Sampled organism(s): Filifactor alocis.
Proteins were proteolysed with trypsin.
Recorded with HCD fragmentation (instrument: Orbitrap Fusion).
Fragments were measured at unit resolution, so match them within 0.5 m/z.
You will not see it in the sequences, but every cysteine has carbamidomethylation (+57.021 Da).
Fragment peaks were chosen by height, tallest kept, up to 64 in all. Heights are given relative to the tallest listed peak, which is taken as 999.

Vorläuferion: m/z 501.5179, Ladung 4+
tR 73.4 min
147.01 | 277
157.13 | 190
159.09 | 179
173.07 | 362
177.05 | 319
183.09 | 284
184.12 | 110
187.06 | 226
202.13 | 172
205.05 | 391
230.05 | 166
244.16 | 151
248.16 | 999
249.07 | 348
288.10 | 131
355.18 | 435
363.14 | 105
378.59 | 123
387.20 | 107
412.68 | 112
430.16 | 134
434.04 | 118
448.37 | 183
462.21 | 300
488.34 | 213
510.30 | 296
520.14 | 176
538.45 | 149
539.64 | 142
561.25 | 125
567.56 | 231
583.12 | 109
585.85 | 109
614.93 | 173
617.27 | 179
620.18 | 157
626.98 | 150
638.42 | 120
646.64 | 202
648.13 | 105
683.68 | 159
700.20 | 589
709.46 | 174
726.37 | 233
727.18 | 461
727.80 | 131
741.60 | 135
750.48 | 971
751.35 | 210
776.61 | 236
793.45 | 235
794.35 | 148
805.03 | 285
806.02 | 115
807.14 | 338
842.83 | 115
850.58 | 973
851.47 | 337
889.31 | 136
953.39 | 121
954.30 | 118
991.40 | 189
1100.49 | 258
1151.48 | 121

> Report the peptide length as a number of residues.
Residue count: 18.

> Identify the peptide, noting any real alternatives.
FGVSLTGLKFEDAKFDTK
Match probability: 99%
Not ruled out: none

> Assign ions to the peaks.
147.01 y1, 177.05 a2, 187.06 b2-H2O, 205.05 b2, 248.16 y2, 355.18 y6 2+, 363.14 y3, 412.68 y7 2+, 510.30 y4, 567.56 y15 3+, 614.93 y10 2+, 638.42 y5, 648.13 b12 2+, 700.20 y12 2+, 709.46 y6, 750.48 y13 2+, 807.14 y14 2+, 850.58 y15 2+, 953.39 y8, 1100.49 y9

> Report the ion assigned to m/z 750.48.
That's y13 2+ at m/z 750.48, in other words the last 13 residues (TGLKFEDAKFDTK), charge 2+.